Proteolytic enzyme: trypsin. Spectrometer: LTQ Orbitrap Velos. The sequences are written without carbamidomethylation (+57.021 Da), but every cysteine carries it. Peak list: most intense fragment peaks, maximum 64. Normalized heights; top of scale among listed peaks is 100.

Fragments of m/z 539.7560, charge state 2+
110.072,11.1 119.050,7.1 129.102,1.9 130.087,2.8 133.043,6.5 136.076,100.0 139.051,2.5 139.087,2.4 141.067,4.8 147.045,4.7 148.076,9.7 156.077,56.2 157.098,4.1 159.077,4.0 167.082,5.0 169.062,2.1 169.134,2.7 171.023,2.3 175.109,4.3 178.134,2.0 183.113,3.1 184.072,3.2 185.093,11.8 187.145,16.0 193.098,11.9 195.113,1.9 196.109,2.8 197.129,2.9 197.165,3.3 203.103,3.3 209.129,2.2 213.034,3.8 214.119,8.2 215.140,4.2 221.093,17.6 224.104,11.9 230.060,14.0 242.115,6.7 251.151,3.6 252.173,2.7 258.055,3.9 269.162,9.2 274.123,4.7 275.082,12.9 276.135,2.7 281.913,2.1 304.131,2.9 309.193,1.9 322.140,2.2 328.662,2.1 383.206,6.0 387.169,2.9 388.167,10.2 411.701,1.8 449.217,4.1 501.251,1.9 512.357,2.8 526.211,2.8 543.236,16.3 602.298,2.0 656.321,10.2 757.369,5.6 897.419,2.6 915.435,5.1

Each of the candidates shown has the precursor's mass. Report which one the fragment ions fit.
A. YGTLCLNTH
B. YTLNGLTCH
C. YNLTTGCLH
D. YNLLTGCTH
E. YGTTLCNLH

Selected: E, YGTTLCNLH. The b and y ions that match come to 5 for A, 2 for B, 3 for C, 2 for D and 10 for E.

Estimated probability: 99%
Labelled peaks:
110.072 → imm H
133.043 → imm C(cam)
136.076 → imm Y
141.067 → internal GT-H2O
156.077 → y1+
159.077 → internal GT
175.109 → internal TT-CO
185.093 → internal TT-H2O
187.145 → internal TL-CO
193.098 → a2+
197.129 → internal TL-H2O
203.103 → internal TT
215.140 → internal TL
221.093 → b2+
251.151 → y2-H2O+
269.162 → y2+
274.123 → internal LC
275.082 → internal CN
304.131 → b3-H2O+
322.140 → b3+
328.662 → y5++
383.206 → y3+
388.167 → internal LCN
449.217 → y8-H2O++
501.251 → internal LCNL
526.211 → y4-NH3+
543.236 → y4+
656.321 → y5+
757.369 → y6+
897.419 → y8-H2O+
915.435 → y8+